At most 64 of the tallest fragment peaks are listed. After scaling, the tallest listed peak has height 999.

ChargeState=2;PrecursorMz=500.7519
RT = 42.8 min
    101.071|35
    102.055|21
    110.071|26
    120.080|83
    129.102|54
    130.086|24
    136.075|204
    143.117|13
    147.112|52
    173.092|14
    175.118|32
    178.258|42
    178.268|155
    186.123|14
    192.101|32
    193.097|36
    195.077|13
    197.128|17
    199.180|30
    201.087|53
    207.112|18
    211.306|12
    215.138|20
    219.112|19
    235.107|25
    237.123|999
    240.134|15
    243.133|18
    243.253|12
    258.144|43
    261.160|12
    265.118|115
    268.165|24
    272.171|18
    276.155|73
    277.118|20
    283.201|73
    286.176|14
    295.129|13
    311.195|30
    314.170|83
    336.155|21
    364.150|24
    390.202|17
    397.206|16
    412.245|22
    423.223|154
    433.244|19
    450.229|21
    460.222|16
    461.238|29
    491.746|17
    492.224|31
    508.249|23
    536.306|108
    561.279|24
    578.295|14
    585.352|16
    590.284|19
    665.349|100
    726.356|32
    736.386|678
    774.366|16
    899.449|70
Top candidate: TYAEIFEK
Est. probability: 0.99
Not ruled out: none found
Calculated mass: 999.4913 Da
Explained intensity: 77%
Bonds covered: 7 of 7
Measured neutral mass: 999.489 Da
Labelled peaks: 102.06 imm. E | 120.08 imm. F | 129.10 y1-H2O+ | 130.09 y1-NH3+ | 136.08 imm. Y | 147.11 y1+ | 173.09 internal AE-CO | 201.09 internal AE | 207.11 internal YA-CO | 215.14 internal EI-CO | 235.11 internal YA | 237.12 a2+ | 243.13 internal EI | 258.14 y2-H2O+ | 261.16 internal IF | 265.12 b2+ | 276.16 y2+ | 277.12 internal FE | 314.17 internal AEI | 336.16 b3+ | 364.15 internal YAE | 390.20 internal EIF | 423.22 y3+ | 450.23 y7++ | 461.24 internal AEIF | 491.75 parent-H2O++ | 536.31 y4+ | 665.35 y5+ | 736.39 y6+ | 899.45 y7+

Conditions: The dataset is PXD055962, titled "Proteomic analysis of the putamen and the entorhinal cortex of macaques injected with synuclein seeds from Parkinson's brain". Sample conditions: organism: Papio (baboon). Protease: trypsin. Recorded with HCD fragmentation (instrument: Orbitrap Fusion Lumos).